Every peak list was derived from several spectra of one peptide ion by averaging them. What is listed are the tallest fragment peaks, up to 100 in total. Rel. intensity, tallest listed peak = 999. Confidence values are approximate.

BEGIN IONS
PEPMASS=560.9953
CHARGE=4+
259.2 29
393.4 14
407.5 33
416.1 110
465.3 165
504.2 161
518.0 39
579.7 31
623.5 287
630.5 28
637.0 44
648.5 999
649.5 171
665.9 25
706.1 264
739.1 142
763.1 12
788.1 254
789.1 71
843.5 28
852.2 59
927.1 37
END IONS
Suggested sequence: KKYS(+79.97)DEDIRDEDYIDEK [possible, 60%]; KKY(+79.97)SDEDIRDEDYIDEK [unlikely, 30%]
Marked peaks (top candidate): y2-NH3 = 259.2 | b6^2+ = 416.1 | y4 = 504.2 | b15-H3PO4^3+ = 623.5 | y10^2+ = 648.5 | b10^2+ = 665.9 | y11^2+ = 706.1 | b12-H3PO4^2+ = 739.1 | b12^2+ = 788.1

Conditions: Sample: Plasmodium falciparum. Fragmented by CID. Fragments were measured at unit resolution, so match them within 0.5 m/z.